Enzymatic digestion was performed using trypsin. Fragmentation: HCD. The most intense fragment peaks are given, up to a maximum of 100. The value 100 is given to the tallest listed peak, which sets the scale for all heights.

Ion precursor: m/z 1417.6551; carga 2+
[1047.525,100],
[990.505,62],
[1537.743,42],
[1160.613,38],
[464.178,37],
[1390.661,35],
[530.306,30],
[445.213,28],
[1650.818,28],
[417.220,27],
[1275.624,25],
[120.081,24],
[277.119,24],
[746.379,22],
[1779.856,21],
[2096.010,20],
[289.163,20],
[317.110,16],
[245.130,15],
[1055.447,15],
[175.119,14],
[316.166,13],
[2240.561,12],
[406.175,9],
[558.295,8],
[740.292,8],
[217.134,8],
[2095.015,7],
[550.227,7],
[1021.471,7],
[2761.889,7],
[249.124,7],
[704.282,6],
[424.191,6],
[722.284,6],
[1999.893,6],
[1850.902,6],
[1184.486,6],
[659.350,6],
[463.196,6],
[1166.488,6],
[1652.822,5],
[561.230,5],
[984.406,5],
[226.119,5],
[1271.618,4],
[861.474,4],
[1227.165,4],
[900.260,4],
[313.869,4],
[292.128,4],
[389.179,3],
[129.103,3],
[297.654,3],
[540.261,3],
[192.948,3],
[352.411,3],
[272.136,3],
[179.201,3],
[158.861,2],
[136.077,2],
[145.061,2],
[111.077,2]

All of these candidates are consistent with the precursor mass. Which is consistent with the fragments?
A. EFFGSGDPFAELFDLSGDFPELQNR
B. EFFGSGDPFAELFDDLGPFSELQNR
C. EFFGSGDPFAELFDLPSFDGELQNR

EFFGSGDPFAELFDDLGPFSELQNR, choice B. Match counts for b and y ions: 18 for A, 22 for B and 18 for C.

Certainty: 99%
Assigned peaks: 175.119 (y1); 289.163 (y2); 417.220 (y3); 530.306 (y4); 659.350 (y5); 746.379 (y6); 990.505 (y8); 1047.525 (y9); 1160.613 (y10); 1275.624 (y11); 1390.661 (y12); 1537.743 (y13); 1650.818 (y14); 1779.856 (y15); 1850.902 (y16); 2095.015 (y18); 277.119 (b2); 424.191 (b3); 740.292 (b7); 984.406 (b9); 1055.447 (b10); 1184.486 (b11); 272.136 (y2-17); 406.175 (b3-18); 463.196 (b4-18); 550.227 (b5-18); 722.284 (b7-18); 1166.488 (b11-18); 249.124 (a2); 145.061 (int. GS); 217.134 (int. PF-28); 245.130 (int. PF); 292.128 (int. FGS); 316.166 (int. PFA); 317.110 (int. GSGD); 445.213 (int. PFAE); 558.295 (int. PFAEL); 120.081 (imm. F)